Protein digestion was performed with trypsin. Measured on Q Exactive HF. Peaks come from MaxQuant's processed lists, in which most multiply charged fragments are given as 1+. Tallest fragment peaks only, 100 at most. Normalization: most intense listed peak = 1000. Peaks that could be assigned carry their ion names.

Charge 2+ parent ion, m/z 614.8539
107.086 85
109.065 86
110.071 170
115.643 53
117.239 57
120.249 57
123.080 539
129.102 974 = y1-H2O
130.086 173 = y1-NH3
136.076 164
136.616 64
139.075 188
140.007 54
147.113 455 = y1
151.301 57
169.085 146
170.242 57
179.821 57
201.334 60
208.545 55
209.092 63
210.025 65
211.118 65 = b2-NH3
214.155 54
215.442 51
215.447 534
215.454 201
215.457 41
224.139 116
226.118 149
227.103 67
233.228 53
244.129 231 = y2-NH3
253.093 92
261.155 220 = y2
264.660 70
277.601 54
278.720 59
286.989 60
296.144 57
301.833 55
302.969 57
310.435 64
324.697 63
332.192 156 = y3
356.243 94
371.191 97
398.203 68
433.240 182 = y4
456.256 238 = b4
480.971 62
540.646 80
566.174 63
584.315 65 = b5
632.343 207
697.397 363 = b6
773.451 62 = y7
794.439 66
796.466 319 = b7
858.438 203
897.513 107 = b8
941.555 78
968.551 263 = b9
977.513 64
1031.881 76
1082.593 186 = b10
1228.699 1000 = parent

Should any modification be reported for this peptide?
The answer is no.

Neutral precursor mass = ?
1227.693 Da, i.e. (m/z − 1.00728) × 2.

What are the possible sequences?
ARIDQLVTANK
How sure: secure, 99%

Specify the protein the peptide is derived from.
Uncharacterized monothiol glutaredoxin ycf64-like (slr1846, P73056), residues 7 to 17.